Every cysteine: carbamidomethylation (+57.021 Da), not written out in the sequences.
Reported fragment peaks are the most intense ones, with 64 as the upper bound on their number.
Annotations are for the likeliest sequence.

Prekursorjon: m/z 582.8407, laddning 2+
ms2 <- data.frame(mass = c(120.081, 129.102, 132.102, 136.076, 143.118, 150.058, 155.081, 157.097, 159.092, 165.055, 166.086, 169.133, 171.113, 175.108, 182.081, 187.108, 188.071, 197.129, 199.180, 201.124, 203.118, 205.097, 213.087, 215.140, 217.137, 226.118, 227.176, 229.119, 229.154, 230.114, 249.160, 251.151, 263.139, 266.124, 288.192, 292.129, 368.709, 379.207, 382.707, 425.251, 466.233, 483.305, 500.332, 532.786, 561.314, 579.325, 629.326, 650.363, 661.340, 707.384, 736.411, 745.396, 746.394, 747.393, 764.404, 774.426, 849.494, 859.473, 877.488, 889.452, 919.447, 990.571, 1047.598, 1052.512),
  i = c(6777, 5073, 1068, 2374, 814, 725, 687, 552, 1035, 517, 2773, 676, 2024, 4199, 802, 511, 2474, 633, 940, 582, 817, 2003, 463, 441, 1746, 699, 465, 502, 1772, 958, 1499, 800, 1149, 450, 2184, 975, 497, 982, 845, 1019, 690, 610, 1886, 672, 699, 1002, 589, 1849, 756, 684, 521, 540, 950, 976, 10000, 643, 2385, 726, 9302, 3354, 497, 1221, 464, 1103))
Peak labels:
mz,ion
157.097,y2-H2O
175.108,y2
251.151,b2
288.192,y3
379.207,b3
382.707,b8 2+
561.314,b5-H2O
579.325,b5
650.363,b6
707.384,b7
736.411,a8
746.394,b8-H2O
764.404,b8
849.494,a9
859.473,b9-H2O
877.488,b9
990.571,b10
1047.598,b11
Likeliest peptide: IHQSLAGGIIGV (0.99)
Modifications: none; Elemental formula: C52H89N15O15; Theoretical neutral mass: 1163.6663 Da; Bond coverage: 9 of 11; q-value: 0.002; Protein match: Heterogeneous nuclear ribonucleoprotein K (HNRNPK, P61978); Location: 151-162; Species: Homo sapiens; Specificity: one end was not made by the enzyme

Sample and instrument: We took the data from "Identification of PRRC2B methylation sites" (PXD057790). The sample derives from Homo sapiens. The study asks whether arginines in the RG-rich regions of the human RNA-binding protein PRRC2B are methylated. HA-tagged PRRC2B was immunoprecipitated from transfected HEK 293T cells, digested with chymotrypsin and analysed by LC-MS/MS to map methylated arginines. Experimental condition: strain: HEK 293T; extract: chymotrypsin digest. Proteins were digested with chymotrypsin. Acquisition: HCD on Q Exactive.